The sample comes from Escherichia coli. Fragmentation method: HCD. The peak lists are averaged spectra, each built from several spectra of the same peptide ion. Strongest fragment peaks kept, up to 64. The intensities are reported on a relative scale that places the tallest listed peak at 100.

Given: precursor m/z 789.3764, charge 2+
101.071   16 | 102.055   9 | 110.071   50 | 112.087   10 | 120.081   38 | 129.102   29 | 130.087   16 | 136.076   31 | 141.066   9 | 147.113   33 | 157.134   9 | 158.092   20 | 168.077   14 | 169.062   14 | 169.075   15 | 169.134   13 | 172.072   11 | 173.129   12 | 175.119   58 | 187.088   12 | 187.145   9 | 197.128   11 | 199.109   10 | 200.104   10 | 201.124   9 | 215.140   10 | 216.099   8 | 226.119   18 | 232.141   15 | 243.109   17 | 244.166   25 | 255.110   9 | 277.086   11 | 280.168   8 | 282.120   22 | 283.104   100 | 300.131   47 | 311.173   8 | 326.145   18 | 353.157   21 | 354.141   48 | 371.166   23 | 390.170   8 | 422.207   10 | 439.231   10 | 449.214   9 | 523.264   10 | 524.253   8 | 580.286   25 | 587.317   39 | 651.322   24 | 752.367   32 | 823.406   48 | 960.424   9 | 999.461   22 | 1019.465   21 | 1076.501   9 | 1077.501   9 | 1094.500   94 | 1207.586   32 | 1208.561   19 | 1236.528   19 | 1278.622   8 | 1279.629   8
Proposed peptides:
1. QGNALGWAT(+27.99)AGGSGFR - fairly high
PTMs: formylation on T9
Molecular formula: C68H100N22O22
Calculated mass: 1576.7383 Da
Bond coverage: 7 of 15
Source protein: Small ribosomal subunit protein uS11 (rpsK, P0A7R9)
Protein's organism: Escherichia coli
Order not shown by the fragments: Q1-N3, G6-T9, G12-F15
Explained peaks: 175.12: y1 | 523.26: y5 | 580.29: y6 | 651.32: y7 | 1094.50: y11 | 1207.59: y12 | 1278.62: y13 | 300.13: b3 | 371.17: b4 | 449.21: y4-17 | 1019.47: y10-18 | 1076.50: y11-18 | 168.08: b2-18 | 169.06: b2-17 | 282.12: b3-18 | 283.10: b3-17 | 353.16: b4-18 | 354.14: b4-17 | 101.07: a1 | 158.09: a2 | 172.07: internal GN | 243.11: internal GNA | 112.09: immonium R-17 | 120.08: immonium F | 1077.50: y11-18+i | 1279.63: y13+i